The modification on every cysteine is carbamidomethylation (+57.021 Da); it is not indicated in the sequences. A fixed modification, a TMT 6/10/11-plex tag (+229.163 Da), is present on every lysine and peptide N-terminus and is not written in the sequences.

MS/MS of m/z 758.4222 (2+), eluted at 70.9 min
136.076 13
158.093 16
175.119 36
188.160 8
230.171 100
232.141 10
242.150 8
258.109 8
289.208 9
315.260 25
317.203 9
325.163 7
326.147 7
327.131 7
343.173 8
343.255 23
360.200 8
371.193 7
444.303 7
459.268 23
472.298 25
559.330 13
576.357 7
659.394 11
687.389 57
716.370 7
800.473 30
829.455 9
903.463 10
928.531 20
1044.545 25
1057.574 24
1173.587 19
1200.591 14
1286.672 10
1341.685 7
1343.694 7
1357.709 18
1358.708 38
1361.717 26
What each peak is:
y1 +R 175.119
y2 +G 232.141
y3 +Q 360.200
y4 +V 459.268
y6 +QE 716.370
y7 +L 829.455
y9 +SQ 1044.545
y10 +E 1173.587
b1 +L 343.255
b2 +E 472.298
b3 +S 559.330
b4 +Q 687.389
b5 +L 800.473
b6 +Q 928.531
b7 +E 1057.574
y1-NH3 158.093
y3-NH3 343.173
a1 315.260
a2 444.303
a4 659.394
internal-QL 242.150
internal-QE 258.109
internal-LQE 371.193
cleaved tag 230.171
Peptide: LESQLQEVQGR
ID confidence: very high
Modified residues: only the fixed ones | Theoretical neutral mass: 1514.8256 Da | Mass error: +2.8 ppm | Share of listed intensity explained: 73% | Cleavages seen: 10 of 10 | Protein: Myosin-14 (Myh14, Q6URW6) | Protein positions: 1278-1288 | Protein's organism: Mus musculus | Residues whose order the peaks leave open: none

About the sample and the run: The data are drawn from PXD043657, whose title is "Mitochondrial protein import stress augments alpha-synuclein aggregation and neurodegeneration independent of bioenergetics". organism=Mus musculus. Conditions of this sample: material: spinal cord, Triton X-100 insoluble fraction; extract: 0.5% Triton X-100 insoluble fraction. Proteolytic enzyme: trypsin. Acquisition instrument: Orbitrap Fusion Lumos.